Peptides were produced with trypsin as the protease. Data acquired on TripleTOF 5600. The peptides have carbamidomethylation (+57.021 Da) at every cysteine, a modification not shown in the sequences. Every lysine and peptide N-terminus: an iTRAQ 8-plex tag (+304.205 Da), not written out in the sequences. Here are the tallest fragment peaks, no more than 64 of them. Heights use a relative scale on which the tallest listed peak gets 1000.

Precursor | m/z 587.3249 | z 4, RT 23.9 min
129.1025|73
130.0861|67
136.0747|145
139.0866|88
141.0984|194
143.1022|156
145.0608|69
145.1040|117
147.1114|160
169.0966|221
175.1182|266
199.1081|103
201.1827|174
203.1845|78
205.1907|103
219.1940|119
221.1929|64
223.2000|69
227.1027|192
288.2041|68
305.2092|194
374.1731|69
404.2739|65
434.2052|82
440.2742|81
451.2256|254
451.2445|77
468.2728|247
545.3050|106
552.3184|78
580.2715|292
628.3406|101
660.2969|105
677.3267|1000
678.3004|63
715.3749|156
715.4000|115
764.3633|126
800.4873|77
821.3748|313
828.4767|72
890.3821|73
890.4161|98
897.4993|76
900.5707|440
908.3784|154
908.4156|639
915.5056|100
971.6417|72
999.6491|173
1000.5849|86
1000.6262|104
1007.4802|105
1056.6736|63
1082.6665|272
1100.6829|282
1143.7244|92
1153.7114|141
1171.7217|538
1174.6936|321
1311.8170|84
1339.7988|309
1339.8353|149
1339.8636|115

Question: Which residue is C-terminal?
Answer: R, that is, arginine.

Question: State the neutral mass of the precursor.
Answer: 2345.270 Da, from (m/z − 1.00728) × 4.

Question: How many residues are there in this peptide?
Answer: The peptide has 16 residues.

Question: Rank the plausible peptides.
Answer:
1. YKVTAPAVSGSPEFER [99%]

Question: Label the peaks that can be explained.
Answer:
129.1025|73 unassigned
130.0861|67 unassigned
136.0747|145 imm Y
139.0866|88 unassigned
141.0984|194 unassigned
143.1022|156 unassigned
145.0608|69 internal SG
145.1040|117 unassigned
147.1114|160 unassigned
169.0966|221 internal AP
175.1182|266 y1
199.1081|103 internal PE-CO
201.1827|174 unassigned
203.1845|78 unassigned
205.1907|103 unassigned
219.1940|119 unassigned
221.1929|64 unassigned
223.2000|69 unassigned
227.1027|192 internal PE
288.2041|68 unassigned
305.2092|194 whole tag
374.1731|69 y6-NH3 2+
404.2739|65 unassigned
434.2052|82 y3-NH3
440.2742|81 a1
451.2256|254 y3
451.2445|77 unassigned
468.2728|247 b1
545.3050|106 unassigned
552.3184|78 unassigned
580.2715|292 y4
628.3406|101 unassigned
660.2969|105 y5-NH3
677.3267|1000 y5
678.3004|63 unassigned
715.3749|156 unassigned
715.4000|115 unassigned
764.3633|126 y6
800.4873|77 unassigned
821.3748|313 y7
828.4767|72 unassigned
890.3821|73 unassigned
890.4161|98 y8-H2O
897.4993|76 unassigned
900.5707|440 b2
908.3784|154 unassigned
908.4156|639 y8
915.5056|100 unassigned
971.6417|72 a3
999.6491|173 b3
1000.5849|86 unassigned
1000.6262|104 unassigned
1007.4802|105 y9
1056.6736|63 unassigned
1082.6665|272 b4-H2O
1100.6829|282 b4
1143.7244|92 a5
1153.7114|141 b5-H2O
1171.7217|538 b5
1174.6936|321 unassigned
1311.8170|84 a7
1339.7988|309 unassigned
1339.8353|149 b7
1339.8636|115 unassigned

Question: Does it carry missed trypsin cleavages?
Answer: Uncut after K2; total 1.

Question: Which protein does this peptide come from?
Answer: Microsomal glutathione S-transferase 2 (MGST2, A0ABI7VSE3), residues 47 to 62.

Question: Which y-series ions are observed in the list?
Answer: y1, y3, y4, y5, y6, y7, y8 and y9.